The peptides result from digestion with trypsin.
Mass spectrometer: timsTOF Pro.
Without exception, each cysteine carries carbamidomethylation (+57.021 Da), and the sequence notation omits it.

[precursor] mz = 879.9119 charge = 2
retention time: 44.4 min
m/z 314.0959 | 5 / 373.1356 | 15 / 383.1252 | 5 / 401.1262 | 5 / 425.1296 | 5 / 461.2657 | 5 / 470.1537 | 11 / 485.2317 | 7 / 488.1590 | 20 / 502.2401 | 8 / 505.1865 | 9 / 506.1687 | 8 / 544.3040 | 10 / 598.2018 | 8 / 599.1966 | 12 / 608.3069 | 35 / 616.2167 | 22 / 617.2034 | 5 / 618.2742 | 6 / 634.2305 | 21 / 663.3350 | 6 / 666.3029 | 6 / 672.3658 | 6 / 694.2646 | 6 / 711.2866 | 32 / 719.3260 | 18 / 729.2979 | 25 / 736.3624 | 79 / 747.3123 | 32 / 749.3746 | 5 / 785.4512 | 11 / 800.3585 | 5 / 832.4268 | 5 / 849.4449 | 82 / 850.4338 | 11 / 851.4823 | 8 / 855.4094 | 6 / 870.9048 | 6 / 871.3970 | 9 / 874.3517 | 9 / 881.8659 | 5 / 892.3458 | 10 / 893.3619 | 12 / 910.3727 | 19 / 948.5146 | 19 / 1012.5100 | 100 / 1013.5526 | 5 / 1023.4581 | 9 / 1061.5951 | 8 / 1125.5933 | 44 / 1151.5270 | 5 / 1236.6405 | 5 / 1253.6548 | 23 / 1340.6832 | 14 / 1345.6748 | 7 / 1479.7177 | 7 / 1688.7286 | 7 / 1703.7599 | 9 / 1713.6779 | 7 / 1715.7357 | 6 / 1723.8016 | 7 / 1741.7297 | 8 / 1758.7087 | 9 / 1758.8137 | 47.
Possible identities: {"EDSSSQLYLQM(ox)NSLK": 0.99}
PTMs: oxidation on M11 | Formula: C73H119N19O29S | Monoisotopic mass: 1757.8142 Da | Error: -2.8 ppm | Share of listed intensity explained: 72% | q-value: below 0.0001
Marked peaks: b3-H2O (314.0959), b4-H2O (401.1262), y4 (461.2657), b5-H2O (488.1590), b5 (506.1687), y5-CH4SO (544.3040), y5 (608.3069), b6-H2O (616.2167), b6-NH3 (617.2034), b6 (634.2305), y6-CH4SO (672.3658), y6-NH3 (719.3260), b7-H2O (729.2979), y6 (736.3624), b7 (747.3123), y7-CH4SO (785.4512), y7-NH3 (832.4268), y7 (849.4449), prec-H2O^2 (870.9048), prec-NH3^2 (871.3970), b8 (910.3727), y8-CH4SO (948.5146), y8 (1012.5100), b9 (1023.4581), y9-CH4SO (1061.5951), y9 (1125.5933), b10 (1151.5270), y10-NH3 (1236.6405), y10 (1253.6548), y11 (1340.6832), prec (1758.8137)